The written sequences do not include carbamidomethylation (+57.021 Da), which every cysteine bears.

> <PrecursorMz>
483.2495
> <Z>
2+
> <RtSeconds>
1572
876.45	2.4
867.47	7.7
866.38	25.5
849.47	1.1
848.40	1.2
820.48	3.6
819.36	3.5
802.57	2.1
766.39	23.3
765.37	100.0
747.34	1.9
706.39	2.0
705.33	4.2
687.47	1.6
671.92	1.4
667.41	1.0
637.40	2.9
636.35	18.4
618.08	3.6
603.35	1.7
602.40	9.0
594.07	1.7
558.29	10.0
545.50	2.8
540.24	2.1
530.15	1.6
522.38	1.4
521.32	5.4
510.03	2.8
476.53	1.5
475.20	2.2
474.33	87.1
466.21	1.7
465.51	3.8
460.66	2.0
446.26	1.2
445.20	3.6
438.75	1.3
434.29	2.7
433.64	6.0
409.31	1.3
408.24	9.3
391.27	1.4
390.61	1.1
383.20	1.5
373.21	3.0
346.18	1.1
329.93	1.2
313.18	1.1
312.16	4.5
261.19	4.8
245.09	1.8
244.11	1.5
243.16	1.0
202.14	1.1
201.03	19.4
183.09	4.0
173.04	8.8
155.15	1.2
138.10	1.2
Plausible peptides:
- VTEDLFNK [firm]
Mods: none
Matched intensity: 83%
Cleavages seen: 7 of 7
From protein: D-3-phosphoglycerate dehydrogenase (serA, P35136)
Location: 52-59
Protein's organism: Bacillus subtilis
Order taken from the database: none
Annotated peaks:
173.04: a2
183.09: b2-H2O
201.03: b2
261.19: y2
312.16: b3-H2O
408.24: y3
409.31: y3 13C
433.64: y7(2+)
445.20: b4
446.26: b4 13C
474.33: precursor-H2O(2+)
521.32: y4
522.38: y4 13C
540.24: b5-H2O
558.29: b5
636.35: y5
637.40: y5 13C
705.33: b6
706.39: b6 13C
765.37: y6
766.39: y6 13C
819.36: b7
866.38: y7
867.47: y7 13C

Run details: Species: Bacillus subtilis subsp. subtilis str. 168. Recorded for this sample: strain: 168 trp+; material: cells (intracellular proteins); extract: Lys-C digest; method: LTQ Orbitrap Elite, CID. Fragmentation = CID. Expect fragment mass errors of up to 0.5 m/z.